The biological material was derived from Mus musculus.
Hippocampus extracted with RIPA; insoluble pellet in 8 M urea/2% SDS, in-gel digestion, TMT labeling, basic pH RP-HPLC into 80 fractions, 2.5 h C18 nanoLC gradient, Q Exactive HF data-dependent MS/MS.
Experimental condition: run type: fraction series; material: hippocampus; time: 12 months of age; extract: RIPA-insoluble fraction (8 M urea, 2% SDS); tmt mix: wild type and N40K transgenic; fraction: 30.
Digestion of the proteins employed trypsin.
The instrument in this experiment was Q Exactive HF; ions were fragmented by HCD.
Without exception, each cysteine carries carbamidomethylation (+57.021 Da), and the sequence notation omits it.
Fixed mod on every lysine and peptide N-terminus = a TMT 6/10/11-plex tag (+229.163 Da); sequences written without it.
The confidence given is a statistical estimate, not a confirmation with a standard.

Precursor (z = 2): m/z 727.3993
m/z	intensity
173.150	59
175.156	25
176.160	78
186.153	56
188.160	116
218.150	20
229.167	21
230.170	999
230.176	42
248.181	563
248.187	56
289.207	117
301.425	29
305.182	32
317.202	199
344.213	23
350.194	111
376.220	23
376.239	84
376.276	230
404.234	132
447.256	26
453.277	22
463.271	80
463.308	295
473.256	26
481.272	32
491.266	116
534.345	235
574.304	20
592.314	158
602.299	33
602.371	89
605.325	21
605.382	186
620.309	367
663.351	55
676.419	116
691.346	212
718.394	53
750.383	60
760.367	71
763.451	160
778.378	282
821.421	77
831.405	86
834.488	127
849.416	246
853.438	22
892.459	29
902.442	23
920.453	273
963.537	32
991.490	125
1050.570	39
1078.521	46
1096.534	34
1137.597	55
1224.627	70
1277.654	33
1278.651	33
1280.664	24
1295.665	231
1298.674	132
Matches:
* SSSEASAAASK: confident
PTMs: only the fixed ones | Elemental formula: C54[13C]8H106N14[15N]2O23 | Monoisotopic mass: 1452.7826 Da | Precursor mass error: +1.0 ppm | Protein's organism: Mus musculus
Assigned peaks:
173.150	59	none
175.156	25	none
176.160	78	none
186.153	56	none
188.160	116	none
218.150	20	none
229.167	21	none
230.170	999	intact tag
230.176	42	none
248.181	563	none
248.187	56	none
289.207	117	a1
301.425	29	none
305.182	32	none
317.202	199	b1
344.213	23	none
350.194	111	none
376.220	23	none
376.239	84	a2
376.276	230	y1
404.234	132	b2
447.256	26	none
453.277	22	none
463.271	80	a3
463.308	295	y2
473.256	26	b3-H2O
481.272	32	none
491.266	116	b3
534.345	235	y3
574.304	20	none
592.314	158	a4
602.299	33	b4-H2O
602.371	89	none
605.325	21	none
605.382	186	y4
620.309	367	b4
663.351	55	a5
676.419	116	y5
691.346	212	b5
718.394	53	parent-H2O²⁺
750.383	60	a6
760.367	71	b6-H2O
763.451	160	y6
778.378	282	b6
821.421	77	a7
831.405	86	b7-H2O
834.488	127	y7
849.416	246	b7
853.438	22	none
892.459	29	a8
902.442	23	b8-H2O
920.453	273	b8
963.537	32	y8
991.490	125	b9
1050.570	39	y9
1078.521	46	b10
1096.534	34	none
1137.597	55	y10
1224.627	70	none
1277.654	33	none
1278.651	33	none
1280.664	24	none
1295.665	231	none
1298.674	132	none